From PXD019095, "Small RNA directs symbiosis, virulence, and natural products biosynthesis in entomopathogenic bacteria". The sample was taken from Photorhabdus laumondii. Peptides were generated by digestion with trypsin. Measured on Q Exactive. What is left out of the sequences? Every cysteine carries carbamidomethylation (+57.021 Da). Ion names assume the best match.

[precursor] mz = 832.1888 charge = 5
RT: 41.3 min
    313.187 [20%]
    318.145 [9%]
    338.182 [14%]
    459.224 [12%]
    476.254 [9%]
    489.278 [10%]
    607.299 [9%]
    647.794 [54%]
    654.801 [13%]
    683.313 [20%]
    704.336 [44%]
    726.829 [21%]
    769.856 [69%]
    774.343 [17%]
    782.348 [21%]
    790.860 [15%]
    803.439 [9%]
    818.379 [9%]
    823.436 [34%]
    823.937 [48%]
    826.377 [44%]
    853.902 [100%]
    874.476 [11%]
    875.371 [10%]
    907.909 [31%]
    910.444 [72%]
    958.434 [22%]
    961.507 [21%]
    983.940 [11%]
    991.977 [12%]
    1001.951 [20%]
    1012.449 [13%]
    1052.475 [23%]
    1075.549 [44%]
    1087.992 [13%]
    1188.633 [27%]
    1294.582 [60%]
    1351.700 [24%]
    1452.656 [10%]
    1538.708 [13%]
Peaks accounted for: y6 (774.343) | y8 (1012.449) | y11 (1294.582) | y11(2+) (647.794) | y12(2+) (683.313) | y13 (1452.656) | y13(2+) (726.829) | y14(2+) (790.860) | y15(2+) (826.377) | y16(2+) (907.909) | y17(2+) (958.434) | y18(2+) (1001.951) | y19(2+) (1052.475) | y20(2+) (1087.992) | b3 (338.182) | b13(2+) (654.801) | b14(2+) (704.336) | b15 (1538.708) | b15(2+) (769.856) | b16(2+) (818.379) | b17(2+) (853.902) | b18(2+) (910.444) | b18(3+) (607.299) | b19(2+) (991.977) | y14-NH3(2+) (782.348)
Putative peptide: TVHAGYTPDHTGAVMPAIYATSTYAQSAPGQHTGYEYSR
Assignment confidence: 99%
Not ruled out: none
Mods: none | Elemental formula: C183H266N50O60S | Theoretical neutral mass: 4155.9021 Da | Explained intensity: 71% | Stretches of unproven order: T1-H3, A4-A13, P29-Q31, H32-T33, G34-R39
Probably mixed in: QALYLNSANSINISR (2+, m/z 832.44): b3 (313.187) | b4 (476.254) | y4 (489.278) | y7 (803.439) | y8 (874.476) | y9 (961.507) | y10 (1075.549) | y11 (1188.633) | y12 (1351.700)